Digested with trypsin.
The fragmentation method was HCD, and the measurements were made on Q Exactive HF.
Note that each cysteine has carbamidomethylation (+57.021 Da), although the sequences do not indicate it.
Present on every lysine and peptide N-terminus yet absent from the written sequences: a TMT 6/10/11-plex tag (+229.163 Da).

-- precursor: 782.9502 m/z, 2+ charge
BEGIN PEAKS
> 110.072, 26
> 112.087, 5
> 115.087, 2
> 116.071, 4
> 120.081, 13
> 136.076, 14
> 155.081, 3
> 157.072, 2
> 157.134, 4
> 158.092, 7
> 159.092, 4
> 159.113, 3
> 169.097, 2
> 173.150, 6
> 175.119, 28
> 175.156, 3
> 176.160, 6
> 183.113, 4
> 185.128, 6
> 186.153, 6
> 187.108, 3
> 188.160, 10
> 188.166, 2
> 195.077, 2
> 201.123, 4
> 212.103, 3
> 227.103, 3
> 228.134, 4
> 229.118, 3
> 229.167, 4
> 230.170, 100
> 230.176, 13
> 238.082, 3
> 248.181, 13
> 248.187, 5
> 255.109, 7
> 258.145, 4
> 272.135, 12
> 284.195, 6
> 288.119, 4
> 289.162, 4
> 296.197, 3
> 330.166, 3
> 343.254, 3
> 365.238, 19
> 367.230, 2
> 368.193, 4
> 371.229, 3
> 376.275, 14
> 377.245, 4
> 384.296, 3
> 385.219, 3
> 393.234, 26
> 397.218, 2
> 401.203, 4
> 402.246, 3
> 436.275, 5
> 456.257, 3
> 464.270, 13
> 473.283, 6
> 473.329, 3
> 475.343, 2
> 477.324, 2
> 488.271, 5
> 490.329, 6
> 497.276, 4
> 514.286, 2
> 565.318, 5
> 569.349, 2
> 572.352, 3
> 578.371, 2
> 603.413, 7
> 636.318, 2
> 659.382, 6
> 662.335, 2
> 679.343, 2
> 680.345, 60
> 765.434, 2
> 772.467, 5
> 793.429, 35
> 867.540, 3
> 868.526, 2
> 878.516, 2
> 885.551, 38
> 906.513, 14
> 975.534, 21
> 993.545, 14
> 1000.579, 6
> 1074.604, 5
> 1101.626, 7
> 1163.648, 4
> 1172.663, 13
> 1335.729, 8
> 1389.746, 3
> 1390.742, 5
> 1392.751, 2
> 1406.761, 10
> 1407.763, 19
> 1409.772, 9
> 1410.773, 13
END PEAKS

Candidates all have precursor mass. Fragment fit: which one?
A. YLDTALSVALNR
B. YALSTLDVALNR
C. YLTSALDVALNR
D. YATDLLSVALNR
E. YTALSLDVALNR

Option D: YATDLLSVALNR. Totals of matched b and y ions: 13 for A, 13 for B, 11 for C, 19 for D and 13 for E.

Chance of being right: 99%
Ion assignments: 175.119 = y1, 289.162 = y2, 402.246 = y3, 473.283 = y4, 572.352 = y5, 659.382 = y6, 772.467 = y7, 885.551 = y8, 1000.579 = y9, 1101.626 = y10, 1172.663 = y11, 393.234 = b1, 464.270 = b2, 565.318 = b3, 680.345 = b4, 793.429 = b5, 906.513 = b6, 993.545 = b7, 1163.648 = b9, 158.092 = y1-NH3, 272.135 = y2-NH3, 385.219 = y3-NH3, 456.257 = y4-NH3, 867.540 = y8-H2O, 868.526 = y8-NH3, 662.335 = b4-H2O, 975.534 = b7-H2O, 1074.604 = b8-H2O, 365.238 = a1, 436.275 = a2, 765.434 = a5, 878.516 = a6, 157.134 = int AL-CO, 159.113 = int SV-CO, 169.097 = int SV-H2O, 183.113 = int LS-H2O, 185.128 = int AL, 187.108 = int SV, 201.123 = int LS, 228.134 = int LN, 229.118 = int DL, 258.145 = int SVA, 284.195 = int VAL, 288.119 = int ATD, 330.166 = int TDL, 371.229 = int LSVA, 401.203 = int ATDL, 112.087 = immonium R-NH3, 136.076 = immonium Y, 230.170 = whole tag